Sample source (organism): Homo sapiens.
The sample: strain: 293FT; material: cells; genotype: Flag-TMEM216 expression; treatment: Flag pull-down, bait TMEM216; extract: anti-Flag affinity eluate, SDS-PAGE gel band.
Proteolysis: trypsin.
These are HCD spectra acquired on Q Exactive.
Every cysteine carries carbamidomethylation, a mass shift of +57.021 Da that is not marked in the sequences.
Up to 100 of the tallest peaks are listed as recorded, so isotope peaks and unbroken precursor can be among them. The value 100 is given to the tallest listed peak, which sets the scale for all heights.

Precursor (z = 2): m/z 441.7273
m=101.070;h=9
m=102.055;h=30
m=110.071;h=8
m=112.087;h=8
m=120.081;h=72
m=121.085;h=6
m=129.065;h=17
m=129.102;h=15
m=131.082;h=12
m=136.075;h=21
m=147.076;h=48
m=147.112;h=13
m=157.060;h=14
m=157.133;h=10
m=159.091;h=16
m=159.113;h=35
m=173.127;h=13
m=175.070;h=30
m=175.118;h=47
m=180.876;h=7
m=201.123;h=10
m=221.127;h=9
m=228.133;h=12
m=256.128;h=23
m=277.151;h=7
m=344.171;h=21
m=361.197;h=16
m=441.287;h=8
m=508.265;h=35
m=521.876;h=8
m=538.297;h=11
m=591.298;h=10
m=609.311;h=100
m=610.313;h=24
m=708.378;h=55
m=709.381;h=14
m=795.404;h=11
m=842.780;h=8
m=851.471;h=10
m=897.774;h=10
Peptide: SSVTFWR, 0.99
Elemental formula: C41H59N11O11; Mass error: +0.6 ppm; Backbone bonds with an ion: 6 of 6; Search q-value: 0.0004; Measured neutral mass: 881.440 Da; Order not shown by the fragments: none
Peak assignments: 112.087 = imm(R-NH3), 120.081 = imm(F), 121.085 = imm(F) M+1, 147.076 = a2, 157.060 = b2-H2O, 159.091 = imm(W), 173.127 = int VT-CO, 175.070 = b2, 175.118 = y1, 201.123 = int VT, 256.128 = b3-H2O, 344.171 = y2-NH3, 361.197 = y2, 508.265 = y3, 591.298 = y4-H2O, 609.311 = y4, 610.313 = y4 M+1, 708.378 = y5, 709.381 = y5 M+1, 795.404 = y6